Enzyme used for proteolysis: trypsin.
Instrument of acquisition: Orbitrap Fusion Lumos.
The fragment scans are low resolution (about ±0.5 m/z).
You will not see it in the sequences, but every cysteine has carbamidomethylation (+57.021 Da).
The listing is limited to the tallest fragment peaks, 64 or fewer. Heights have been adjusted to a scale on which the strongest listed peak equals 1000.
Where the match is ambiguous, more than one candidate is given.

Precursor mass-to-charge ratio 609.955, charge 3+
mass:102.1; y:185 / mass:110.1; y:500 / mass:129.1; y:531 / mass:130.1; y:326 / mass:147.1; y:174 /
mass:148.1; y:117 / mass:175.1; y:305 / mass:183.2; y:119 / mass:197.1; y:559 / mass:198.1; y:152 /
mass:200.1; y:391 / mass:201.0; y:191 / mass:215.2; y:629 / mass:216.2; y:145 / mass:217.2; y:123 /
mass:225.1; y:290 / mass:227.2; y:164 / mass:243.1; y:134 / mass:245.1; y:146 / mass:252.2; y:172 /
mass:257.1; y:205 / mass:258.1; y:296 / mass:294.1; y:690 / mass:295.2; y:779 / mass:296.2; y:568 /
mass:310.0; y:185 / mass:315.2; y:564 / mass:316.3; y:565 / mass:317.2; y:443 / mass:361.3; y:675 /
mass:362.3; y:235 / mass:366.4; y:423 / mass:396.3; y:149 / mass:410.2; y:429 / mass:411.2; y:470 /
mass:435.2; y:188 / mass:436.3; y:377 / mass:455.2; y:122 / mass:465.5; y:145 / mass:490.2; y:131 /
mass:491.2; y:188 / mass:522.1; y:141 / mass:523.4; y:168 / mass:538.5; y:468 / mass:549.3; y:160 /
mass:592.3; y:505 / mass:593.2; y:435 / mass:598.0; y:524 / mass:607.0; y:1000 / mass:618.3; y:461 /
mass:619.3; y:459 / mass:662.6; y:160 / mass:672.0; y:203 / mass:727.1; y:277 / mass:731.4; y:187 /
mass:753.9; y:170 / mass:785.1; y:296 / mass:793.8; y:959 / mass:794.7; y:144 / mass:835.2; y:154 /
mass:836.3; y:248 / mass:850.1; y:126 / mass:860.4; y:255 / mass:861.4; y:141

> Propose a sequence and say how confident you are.
ELDEEHSQELKEWR
Est. probability: 0.99

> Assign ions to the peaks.
a1 (102.1) | imm(H) (110.1) | y1 (175.1) | a2 (215.2) | b2-H2O (225.1) | b2 (243.1) | y2 (361.3) | y2 isotope (362.3) | y5++ (366.4) | y3 (490.2) | y11+++ (491.2) | y8++ (538.5) | b9++ (549.3) | y9++ (607.0) | y4 (618.3) | y5 (731.4) | y12++ (793.8) | y13++ (850.1) | y6 (860.4) | y6 isotope (861.4)

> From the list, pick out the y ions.
y1, y2, y3, y4, y5, y6, y8, y9, y11, y12 and y13.

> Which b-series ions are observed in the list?
b2 and b9.

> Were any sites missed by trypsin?
1, on the C-terminal side of K11.

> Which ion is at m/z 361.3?
m/z 361.3, ion y2, the last 2 residues (WR), charge 1+.